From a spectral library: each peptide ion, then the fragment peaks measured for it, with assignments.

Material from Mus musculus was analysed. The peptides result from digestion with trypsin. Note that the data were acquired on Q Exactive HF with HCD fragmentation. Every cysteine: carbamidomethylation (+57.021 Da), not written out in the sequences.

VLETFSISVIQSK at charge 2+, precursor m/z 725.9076
```text
MZ=120.080 | intensity=0.19 | id=imm F
MZ=127.087 | intensity=0.03
MZ=129.102 | intensity=0.20 | id=y1-18
MZ=130.085 | intensity=0.08 | id=y1-17
MZ=136.075 | intensity=0.16
MZ=147.112 | intensity=0.10 | id=y1
MZ=155.080 | intensity=0.02
MZ=159.091 | intensity=0.02
MZ=159.111 | intensity=0.02
MZ=160.660 | intensity=0.02
MZ=171.111 | intensity=0.03
MZ=173.127 | intensity=0.04 | id=int. SI-28
MZ=175.119 | intensity=0.09
MZ=185.091 | intensity=0.04
MZ=185.164 | intensity=1.00 | id=a2
MZ=186.124 | intensity=0.02
MZ=198.087 | intensity=0.02 | id=int. QS-18
MZ=201.123 | intensity=0.04 | id=int. SI
MZ=211.107 | intensity=0.03
MZ=213.086 | intensity=0.14 | id=int. ET-18
MZ=213.159 | intensity=0.60 | id=b2
MZ=214.117 | intensity=0.09
MZ=215.138 | intensity=0.04 | id=int. LE-28
MZ=216.097 | intensity=0.03 | id=int. QS
MZ=221.127 | intensity=0.11
MZ=222.291 | intensity=0.12
MZ=231.095 | intensity=0.04 | id=int. ET
MZ=234.143 | intensity=0.16 | id=y2
MZ=242.148 | intensity=0.05 | id=int. IQ
MZ=243.132 | intensity=0.13 | id=int. LE
MZ=244.166 | intensity=0.02
MZ=270.142 | intensity=0.03 | id=int. SIS-18
MZ=282.178 | intensity=0.04 | id=int. ISV-18
MZ=288.154 | intensity=0.02 | id=int. SIS
MZ=300.189 | intensity=0.04 | id=int. ISV
MZ=304.971 | intensity=0.03
MZ=314.148 | intensity=0.03
MZ=315.208 | intensity=0.03
MZ=318.145 | intensity=0.02
MZ=326.170 | intensity=0.04
MZ=330.180 | intensity=0.05
MZ=341.216 | intensity=0.03 | id=int. VIQ
MZ=342.200 | intensity=0.09 | id=b3
MZ=344.189 | intensity=0.18 | id=y3-18
MZ=345.174 | intensity=0.15 | id=y3-17
MZ=350.294 | intensity=0.03
MZ=362.201 | intensity=0.28 | id=y3
MZ=366.177 | intensity=0.03
MZ=369.210 | intensity=0.08
MZ=425.237 | intensity=0.04 | id=b4-18
MZ=428.248 | intensity=0.03 | id=int. SVIQ
MZ=429.177 | intensity=0.02
MZ=443.253 | intensity=0.02 | id=b4
MZ=445.244 | intensity=0.03
MZ=447.185 | intensity=0.04
MZ=475.286 | intensity=0.28 | id=y4
MZ=488.282 | intensity=0.03
MZ=542.258 | intensity=0.04
MZ=560.271 | intensity=0.03
MZ=574.357 | intensity=0.08 | id=y5
MZ=599.315 | intensity=0.02
MZ=612.362 | intensity=0.02
MZ=661.385 | intensity=0.33 | id=y6
MZ=728.353 | intensity=0.02
MZ=746.362 | intensity=0.02
MZ=774.470 | intensity=0.10 | id=y7
MZ=861.500 | intensity=0.25 | id=y8
MZ=877.758 | intensity=0.02
MZ=892.479 | intensity=0.02
MZ=1008.573 | intensity=0.14 | id=y9
MZ=1109.615 | intensity=0.14 | id=y10
MZ=1220.652 | intensity=0.03 | id=y11-18
MZ=1238.652 | intensity=0.14 | id=y11
MZ=1318.826 | intensity=0.03
```
Confidence: 0.99

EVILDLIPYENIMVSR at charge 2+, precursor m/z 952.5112
```text
MZ=120.080 | intensity=0.02
MZ=123.166 | intensity=0.03
MZ=123.175 | intensity=0.02
MZ=136.075 | intensity=0.02 | id=imm Y
MZ=159.091 | intensity=0.01
MZ=175.118 | intensity=0.05 | id=y1
MZ=183.112 | intensity=0.02
MZ=183.150 | intensity=0.01 | id=int. IP-28
MZ=198.104 | intensity=0.01
MZ=199.179 | intensity=0.02 | id=int. IL-28
MZ=200.140 | intensity=0.01
MZ=201.085 | intensity=0.01
MZ=201.122 | intensity=0.15 | id=a2
MZ=211.106 | intensity=0.02 | id=b2-18
MZ=211.144 | intensity=0.02 | id=int. IP
MZ=213.158 | intensity=0.02 | id=int. VI
MZ=227.174 | intensity=0.05 | id=int. IL
MZ=229.118 | intensity=0.28 | id=b2
MZ=243.133 | intensity=0.02
MZ=262.152 | intensity=0.02 | id=y2
MZ=296.194 | intensity=0.01
MZ=297.180 | intensity=0.03
MZ=304.964 | intensity=0.05
MZ=324.190 | intensity=0.06 | id=b3-18
MZ=342.202 | intensity=0.40 | id=b3
MZ=358.158 | intensity=0.02
MZ=376.193 | intensity=0.02
MZ=409.278 | intensity=0.02
MZ=410.264 | intensity=0.02
MZ=427.289 | intensity=0.03 | id=a4
MZ=437.274 | intensity=0.02 | id=b4-18
MZ=439.220 | intensity=0.01
MZ=441.271 | intensity=0.02 | id=int. VILD
MZ=455.286 | intensity=0.09 | id=b4
MZ=457.226 | intensity=0.08
MZ=471.241 | intensity=0.05
MZ=492.254 | intensity=0.03 | id=y4
MZ=504.202 | intensity=0.01
MZ=552.301 | intensity=0.09 | id=b5-18
MZ=570.310 | intensity=0.21 | id=b5
MZ=584.328 | intensity=0.02
MZ=617.283 | intensity=0.01
MZ=638.372 | intensity=0.02
MZ=655.398 | intensity=0.02 | id=a6
MZ=683.393 | intensity=0.07 | id=b6
MZ=719.384 | intensity=0.03 | id=y6
MZ=1090.528 | intensity=0.03 | id=y9-18
MZ=1108.542 | intensity=1.00 | id=y9
MZ=1108.771 | intensity=0.02
MZ=1108.825 | intensity=0.02
MZ=1221.627 | intensity=0.13 | id=y10
MZ=1334.706 | intensity=0.07 | id=y11
MZ=1335.686 | intensity=0.05
MZ=1449.711 | intensity=0.07
MZ=1562.820 | intensity=0.03 | id=y13
```
Confidence: 0.99

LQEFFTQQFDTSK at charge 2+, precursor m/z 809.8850
```text
MZ=120.081 | intensity=0.49 | id=imm F
MZ=129.065 | intensity=0.04
MZ=129.102 | intensity=0.26 | id=y1-18
MZ=130.086 | intensity=0.18 | id=y1-17
MZ=131.117 | intensity=0.71
MZ=136.075 | intensity=0.20
MZ=143.117 | intensity=0.04
MZ=147.113 | intensity=0.17 | id=y1
MZ=169.133 | intensity=0.03
MZ=171.077 | intensity=0.05
MZ=171.112 | intensity=0.15
MZ=173.054 | intensity=0.05
MZ=175.119 | intensity=0.08
MZ=185.164 | intensity=0.36
MZ=186.124 | intensity=0.05
MZ=197.129 | intensity=0.07
MZ=199.070 | intensity=0.03
MZ=204.134 | intensity=0.20
MZ=208.095 | intensity=0.18
MZ=212.102 | intensity=0.08 | id=int. TQ-18
MZ=213.158 | intensity=0.59
MZ=214.157 | intensity=0.16 | id=a2
MZ=223.484 | intensity=0.07
MZ=225.122 | intensity=0.38 | id=b2-17
MZ=230.113 | intensity=0.15 | id=int. TQ
MZ=233.164 | intensity=0.04
MZ=234.144 | intensity=0.13 | id=y2
MZ=240.097 | intensity=0.05 | id=int. QE-18
MZ=241.082 | intensity=0.04
MZ=242.149 | intensity=1.00 | id=b2
MZ=243.107 | intensity=0.04
MZ=249.122 | intensity=0.08 | id=int. FT
MZ=257.124 | intensity=0.04 | id=int. QQ
MZ=258.108 | intensity=0.25 | id=int. QE
MZ=262.087 | intensity=0.04
MZ=267.205 | intensity=0.06
MZ=270.145 | intensity=0.07
MZ=270.180 | intensity=0.20
MZ=277.117 | intensity=0.04 | id=int. EF
MZ=284.195 | intensity=0.08
MZ=295.142 | intensity=0.04 | id=int. FF
MZ=301.113 | intensity=0.07
MZ=304.971 | intensity=0.04
MZ=312.227 | intensity=0.32
MZ=317.218 | intensity=0.06
MZ=327.199 | intensity=0.04
MZ=335.190 | intensity=0.21 | id=y3
MZ=341.217 | intensity=0.06
MZ=355.270 | intensity=0.06
MZ=358.171 | intensity=0.04 | id=int. TQQ
MZ=369.247 | intensity=0.04
MZ=371.192 | intensity=0.39 | id=b3
MZ=376.832 | intensity=0.03
MZ=383.267 | intensity=0.28
MZ=405.177 | intensity=0.07 | id=int. QEF
MZ=450.219 | intensity=0.23 | id=y4
MZ=489.210 | intensity=0.05
MZ=505.236 | intensity=0.05 | id=int. FTQQ
MZ=507.226 | intensity=0.04
MZ=514.296 | intensity=0.16
MZ=592.340 | intensity=0.04
MZ=597.283 | intensity=0.32 | id=y5
MZ=635.269 | intensity=0.05
MZ=663.379 | intensity=0.06
MZ=708.315 | intensity=0.09 | id=y6-17
MZ=725.339 | intensity=0.24 | id=y6
MZ=790.354 | intensity=0.04
MZ=791.435 | intensity=0.08
MZ=836.374 | intensity=0.07 | id=y7-17
MZ=853.398 | intensity=0.17 | id=y7
MZ=876.426 | intensity=0.05 | id=b7-18
MZ=907.448 | intensity=0.05
MZ=954.447 | intensity=0.48 | id=y8
MZ=963.485 | intensity=0.06
MZ=964.477 | intensity=0.09
MZ=1074.516 | intensity=0.05
MZ=1079.512 | intensity=0.06
MZ=1084.503 | intensity=0.05 | id=y9-17
MZ=1101.511 | intensity=0.42 | id=y9
MZ=1135.528 | intensity=0.18
MZ=1136.541 | intensity=0.22
MZ=1230.530 | intensity=0.05
MZ=1248.577 | intensity=0.24 | id=y10
MZ=1249.596 | intensity=0.09
MZ=1359.599 | intensity=0.06 | id=y11-18
MZ=1377.630 | intensity=0.41 | id=y11
MZ=1378.606 | intensity=0.08
```
Confidence: 0.99

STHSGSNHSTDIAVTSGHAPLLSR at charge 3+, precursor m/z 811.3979
```text
MZ=129.102 | intensity=0.48
MZ=147.112 | intensity=0.06
MZ=161.092 | intensity=0.03 | id=a2
MZ=175.118 | intensity=0.13 | id=y1
MZ=195.087 | intensity=0.04 | id=int. GH
MZ=209.103 | intensity=0.10 | id=int. HA
MZ=212.139 | intensity=0.03
MZ=222.834 | intensity=0.03
MZ=225.097 | intensity=0.10 | id=int. HS
MZ=230.148 | intensity=0.13
MZ=248.159 | intensity=0.09
MZ=254.149 | intensity=0.08
MZ=262.149 | intensity=0.06 | id=y2
MZ=264.109 | intensity=0.12 | id=int. HSG-18
MZ=266.123 | intensity=0.03 | id=int. GHA
MZ=277.117 | intensity=0.06
MZ=282.120 | intensity=0.14 | id=int. HSG
MZ=290.123 | intensity=0.10
MZ=292.163 | intensity=0.03
MZ=308.134 | intensity=0.10 | id=b3-18
MZ=326.145 | intensity=0.22 | id=b3
MZ=353.155 | intensity=0.03 | id=int. SGHA
MZ=355.171 | intensity=0.03
MZ=390.201 | intensity=0.06
MZ=397.234 | intensity=0.14 | id=y7^2+
MZ=413.177 | intensity=0.13 | id=b4
MZ=425.746 | intensity=0.03 | id=y8^2+
MZ=448.179 | intensity=0.03 | id=b9^2+
MZ=453.177 | intensity=0.03
MZ=454.203 | intensity=0.03
MZ=455.196 | intensity=0.03
MZ=462.181 | intensity=0.16
MZ=469.263 | intensity=0.07 | id=y9^2+
MZ=483.189 | intensity=0.06
MZ=489.705 | intensity=0.03 | id=b10-18^2+
MZ=518.258 | intensity=0.08
MZ=518.725 | intensity=0.07
MZ=519.784 | intensity=0.12 | id=y10^2+
MZ=547.215 | intensity=0.08 | id=b11-18^2+
MZ=547.284 | intensity=0.10
MZ=554.244 | intensity=0.06
MZ=556.222 | intensity=0.63 | id=b11^2+
MZ=568.343 | intensity=0.05 | id=y5-17
MZ=569.318 | intensity=0.06 | id=y11^2+
MZ=585.370 | intensity=0.82 | id=y5
MZ=598.768 | intensity=0.18
MZ=603.766 | intensity=0.03
MZ=612.763 | intensity=0.25 | id=b12^2+
MZ=617.329 | intensity=0.03
MZ=634.284 | intensity=0.03
MZ=639.284 | intensity=0.05 | id=b13-18^2+
MZ=639.776 | intensity=0.04 | id=b13-17^2+
MZ=648.281 | intensity=0.32 | id=b13^2+
MZ=653.262 | intensity=0.03 | id=b7-18
MZ=656.405 | intensity=0.41 | id=y6
MZ=660.369 | intensity=0.13
MZ=671.271 | intensity=0.08 | id=b7
MZ=687.849 | intensity=0.06
MZ=696.359 | intensity=0.95
MZ=696.860 | intensity=1.00
MZ=697.839 | intensity=0.08
MZ=732.350 | intensity=0.07
MZ=739.340 | intensity=0.06 | id=b15-18^2+
MZ=748.704 | intensity=0.06 | id=y22^3+
MZ=761.931 | intensity=0.03
MZ=775.391 | intensity=0.09
MZ=786.294 | intensity=0.08
MZ=793.469 | intensity=0.18 | id=y7
MZ=805.739 | intensity=0.05
MZ=808.329 | intensity=0.08 | id=b8
MZ=850.488 | intensity=0.28 | id=y8
MZ=874.455 | intensity=0.09
MZ=874.899 | intensity=0.07
MZ=875.438 | intensity=0.03
MZ=937.518 | intensity=0.43 | id=y9
MZ=956.541 | intensity=0.03
MZ=985.487 | intensity=0.03
MZ=995.521 | intensity=0.02
MZ=1002.516 | intensity=0.09
MZ=1010.520 | intensity=0.03 | id=y20^2+
MZ=1011.009 | intensity=0.08
MZ=1020.543 | intensity=0.03 | id=y10-18
MZ=1038.564 | intensity=0.73 | id=y10
MZ=1040.550 | intensity=0.07
MZ=1054.021 | intensity=0.06 | id=y21^2+
MZ=1111.430 | intensity=0.16 | id=b11
MZ=1137.632 | intensity=0.23 | id=y11
MZ=1208.667 | intensity=0.25 | id=y12
MZ=1224.514 | intensity=0.06 | id=b12
MZ=1294.659 | intensity=0.18
MZ=1295.632 | intensity=0.20
MZ=1296.605 | intensity=0.08
MZ=1321.748 | intensity=0.06 | id=y13
MZ=1391.708 | intensity=0.22
MZ=1393.731 | intensity=0.03
MZ=1394.633 | intensity=0.06 | id=b14
MZ=1436.782 | intensity=0.03 | id=y14
MZ=1537.825 | intensity=0.03 | id=y15
MZ=1624.858 | intensity=0.03 | id=y16
MZ=1639.724 | intensity=0.03 | id=b17
```
Confidence: 0.99